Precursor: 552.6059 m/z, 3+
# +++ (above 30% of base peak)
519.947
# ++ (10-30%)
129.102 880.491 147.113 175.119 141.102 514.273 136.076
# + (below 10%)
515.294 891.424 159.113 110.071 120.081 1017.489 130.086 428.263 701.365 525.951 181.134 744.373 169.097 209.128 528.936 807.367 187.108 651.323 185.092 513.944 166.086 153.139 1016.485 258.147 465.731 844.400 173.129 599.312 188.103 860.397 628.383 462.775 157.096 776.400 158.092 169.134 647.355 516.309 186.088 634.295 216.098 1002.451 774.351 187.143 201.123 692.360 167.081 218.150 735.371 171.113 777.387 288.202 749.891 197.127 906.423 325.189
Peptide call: APSVAN[Deamidated]VGSHC[Carbamidomethyl]DLSLK
Reliability: favoured
Could also be: none
Ion assignments: y1 at 147.113, y6 at 735.371, y9 at 1016.485, b2 at 169.097, y1-H2O at 129.102, y1-NH3 at 130.086, a2 at 141.102, Imm-H at 110.071

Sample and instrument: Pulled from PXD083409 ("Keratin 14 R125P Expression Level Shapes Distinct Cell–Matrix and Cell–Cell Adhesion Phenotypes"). Taxonomy: Homo sapiens. Conditions of this sample: material: integrin adhesion complexes from keratinocytes; time: 72 h culture; extract: DTBP-crosslinked integrin adhesion complex isolation, in-gel trypsin digestion. The proteins underwent trypsin digestion. The instrument used was Q Exactive HF.